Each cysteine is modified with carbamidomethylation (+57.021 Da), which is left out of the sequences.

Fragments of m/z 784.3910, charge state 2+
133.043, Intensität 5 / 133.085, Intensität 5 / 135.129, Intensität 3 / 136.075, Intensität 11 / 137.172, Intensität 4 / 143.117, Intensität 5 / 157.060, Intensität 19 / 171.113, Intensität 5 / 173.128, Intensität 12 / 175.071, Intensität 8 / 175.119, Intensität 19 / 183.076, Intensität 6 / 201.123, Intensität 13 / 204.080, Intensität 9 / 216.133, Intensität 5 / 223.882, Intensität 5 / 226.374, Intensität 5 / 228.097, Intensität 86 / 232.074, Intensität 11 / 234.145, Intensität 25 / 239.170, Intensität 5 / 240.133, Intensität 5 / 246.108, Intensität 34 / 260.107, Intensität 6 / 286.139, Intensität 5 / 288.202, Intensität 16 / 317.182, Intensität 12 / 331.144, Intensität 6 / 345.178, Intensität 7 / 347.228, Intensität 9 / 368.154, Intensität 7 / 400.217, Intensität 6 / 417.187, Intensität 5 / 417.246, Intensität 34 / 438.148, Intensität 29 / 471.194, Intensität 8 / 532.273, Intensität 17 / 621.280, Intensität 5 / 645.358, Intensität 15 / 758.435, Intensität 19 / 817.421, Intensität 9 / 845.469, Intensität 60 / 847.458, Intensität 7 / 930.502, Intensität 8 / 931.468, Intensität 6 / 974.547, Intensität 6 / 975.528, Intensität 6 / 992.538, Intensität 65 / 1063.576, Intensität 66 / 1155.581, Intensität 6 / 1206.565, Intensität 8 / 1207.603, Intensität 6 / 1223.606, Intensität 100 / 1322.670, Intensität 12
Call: SSAVCAFSLLDIER [99%]
Formula: C67H110N18O23S; Calculated mass: 1566.7712 Da; Explained intensity: 75%; Cleavages seen: 11 of 13; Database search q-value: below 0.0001; Precursor neutral mass: 1566.767 Da; Residues the ladder does not order: I12-E13
Matched peaks:
| m/z | ion |
|---|---|
| 133.043 | immonium C(cam) |
| 143.117 | AV-CO internal |
| 157.060 | b2-H2O |
| 171.113 | AV internal |
| 173.128 | SL-CO internal |
| 175.071 | b2 |
| 175.119 | y1 |
| 201.123 | SL internal |
| 204.080 | CA-CO internal |
| 228.097 | b3-H2O |
| 232.074 | CA internal |
| 246.108 | b3 |
| 260.107 | VC internal |
| 317.182 | a4 |
| 331.144 | AVC internal |
| 345.178 | b4 |
| 400.217 | y3-NH3 |
| 417.246 | y3 |
| 532.273 | y4 |
| 645.358 | y5 |
| 758.435 | y6 |
| 845.469 | y7 |
| 992.538 | y8 |
| 1063.576 | y9 |
| 1206.565 | y10-NH3 |
| 1223.606 | y10 |
| 1322.670 | y11 |

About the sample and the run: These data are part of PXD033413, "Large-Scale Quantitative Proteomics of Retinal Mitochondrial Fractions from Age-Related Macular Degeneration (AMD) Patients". The biological material was derived from Homo sapiens. Sample conditions: material: retinal pigment epithelium, organelle-enriched fraction; clinical group: early AMD (Minnesota Grading System stage 2). Digestion was done with trypsin. Recorded on Orbitrap Fusion Lumos.